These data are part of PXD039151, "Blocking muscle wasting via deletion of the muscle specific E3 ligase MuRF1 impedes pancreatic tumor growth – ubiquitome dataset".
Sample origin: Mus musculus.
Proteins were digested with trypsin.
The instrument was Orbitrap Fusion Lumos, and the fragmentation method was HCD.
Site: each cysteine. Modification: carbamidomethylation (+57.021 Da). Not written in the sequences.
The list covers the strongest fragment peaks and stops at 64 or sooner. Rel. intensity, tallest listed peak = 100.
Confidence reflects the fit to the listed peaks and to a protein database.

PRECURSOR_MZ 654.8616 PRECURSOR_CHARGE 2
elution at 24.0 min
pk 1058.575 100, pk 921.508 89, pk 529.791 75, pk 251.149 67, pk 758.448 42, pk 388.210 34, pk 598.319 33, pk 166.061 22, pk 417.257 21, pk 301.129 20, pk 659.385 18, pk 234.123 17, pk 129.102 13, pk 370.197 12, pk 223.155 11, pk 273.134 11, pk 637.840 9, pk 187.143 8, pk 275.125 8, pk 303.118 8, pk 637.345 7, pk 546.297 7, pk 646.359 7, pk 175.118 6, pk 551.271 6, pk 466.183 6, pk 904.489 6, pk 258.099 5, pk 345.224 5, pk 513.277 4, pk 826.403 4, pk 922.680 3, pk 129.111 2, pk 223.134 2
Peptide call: IHHYVIEK[GG]R
Assignment confidence: 99%
Chemical formula: C59H93N19O15 | Theoretical neutral mass: 1307.7099 Da | Precursor mass error: -0.9 ppm | Matched intensity: 84% | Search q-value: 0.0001 | Organism: Mus musculus
Interpreted peaks:
pk 1058.575 100 y7, pk 921.508 89 y6, pk 529.791 75 y7^2, pk 251.149 67 b2, pk 758.448 42 y5, pk 388.210 34 b3, pk 598.319 33 y8^2, pk 166.061 22 ?, pk 417.257 21 y2, pk 301.129 20 int(HY), pk 659.385 18 y4, pk 234.123 17 ?, pk 129.102 13 ?, pk 370.197 12 b3-H2O, pk 223.155 11 a2, pk 273.134 11 int(HY-CO), pk 637.840 9 ?, pk 187.143 8 ?, pk 275.125 8 int(HH), pk 303.118 8 ?, pk 637.345 7 ?, pk 546.297 7 y3, pk 646.359 7 parent-NH3^2, pk 175.118 6 y1, pk 551.271 6 b4, pk 466.183 6 ?, pk 904.489 6 y6-NH3, pk 258.099 5 ?, pk 345.224 5 ?, pk 513.277 4 int(HYVI), pk 826.403 4 ?, pk 922.680 3 ?, pk 129.111 2 ?, pk 223.134 2 ?